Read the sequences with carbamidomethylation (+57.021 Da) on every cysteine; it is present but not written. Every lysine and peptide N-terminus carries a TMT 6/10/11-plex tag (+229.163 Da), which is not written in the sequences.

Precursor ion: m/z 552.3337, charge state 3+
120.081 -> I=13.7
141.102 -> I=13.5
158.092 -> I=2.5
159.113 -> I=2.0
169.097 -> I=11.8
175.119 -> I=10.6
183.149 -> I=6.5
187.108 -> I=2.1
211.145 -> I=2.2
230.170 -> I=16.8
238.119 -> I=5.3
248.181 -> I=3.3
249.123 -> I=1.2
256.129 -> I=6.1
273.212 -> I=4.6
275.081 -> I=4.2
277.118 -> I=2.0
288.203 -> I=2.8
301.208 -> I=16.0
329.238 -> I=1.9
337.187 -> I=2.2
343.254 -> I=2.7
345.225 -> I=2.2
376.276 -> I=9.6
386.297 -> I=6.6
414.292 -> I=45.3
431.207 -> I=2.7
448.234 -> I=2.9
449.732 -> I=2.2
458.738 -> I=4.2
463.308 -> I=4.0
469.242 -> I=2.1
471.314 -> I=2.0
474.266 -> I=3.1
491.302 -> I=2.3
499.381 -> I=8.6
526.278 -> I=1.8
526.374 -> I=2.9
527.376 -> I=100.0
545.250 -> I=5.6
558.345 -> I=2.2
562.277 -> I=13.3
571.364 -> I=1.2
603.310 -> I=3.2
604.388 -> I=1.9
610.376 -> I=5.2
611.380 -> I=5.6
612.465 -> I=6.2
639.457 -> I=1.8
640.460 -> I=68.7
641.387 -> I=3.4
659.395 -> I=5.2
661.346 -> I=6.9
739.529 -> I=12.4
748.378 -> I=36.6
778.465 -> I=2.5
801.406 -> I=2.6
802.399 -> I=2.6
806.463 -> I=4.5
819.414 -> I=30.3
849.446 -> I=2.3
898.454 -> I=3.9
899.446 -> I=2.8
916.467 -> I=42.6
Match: ALLLVPASVNCLR [very high]
Modifications: only the fixed ones
Chemical formula: C71[13C]4H132N19[15N]O19S
Theoretical neutral mass: 1653.9803 Da
Mass error: -0.6 ppm
Explained intensity: 83%
Bonds covered: 12 of 12
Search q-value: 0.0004
Species: Homo sapiens
Precursor neutral mass: 1653.979 Da
Peaks accounted for:
| m/z | ion |
|---|---|
| 527.376 | b3 |
| 640.460 | b4 |
| 414.292 | b2 |
| 916.467 | y8 |
| 748.378 | y6 |
| 819.414 | y7 |
| 230.170 | intact tag |
| 301.208 | b1 |
| 141.102 | int. PA-CO |
| 562.277 | y4 |
| 739.529 | b5 |
| 169.097 | int. PA |
| 175.119 | y1 |
| 499.381 | a3 |
| 661.346 | y5 |
| 386.297 | a2 |
| 612.465 | a4 |
| 256.129 | int. PAS |
| 545.250 | y4-NH3 |
| 238.119 | int. PAS-H2O |
| 273.212 | a1 |
| 275.081 | int. NC |
| 458.738 | y8++ |
| 898.454 | y8-H2O |
| 448.234 | y3 |
| 899.446 | y8-NH3 |
| 288.203 | y2 |
| 431.207 | y3-NH3 |
| 801.406 | y7-H2O |
| 158.092 | y1-NH3 |
| 449.732 | y8-H2O++ |
| 469.242 | int. PASVN |
| 187.108 | int. SV |
| 159.113 | int. SV-CO |

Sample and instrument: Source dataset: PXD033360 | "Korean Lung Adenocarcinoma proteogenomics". The sample was sourced from Homo sapiens. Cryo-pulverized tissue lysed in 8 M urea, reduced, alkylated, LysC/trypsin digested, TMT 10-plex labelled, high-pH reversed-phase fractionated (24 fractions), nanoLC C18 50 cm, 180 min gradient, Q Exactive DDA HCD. Conditions of this sample: material: lung tissue; clinical group: never-smoker lung adenocarcinoma without EGFR or ALK alteration; extract: tryptic peptides, high-pH reversed-phase fraction, global proteome; fraction: 9. Proteolysis was carried out with trypsin. The instrument was Q Exactive, and the fragmentation method was HCD.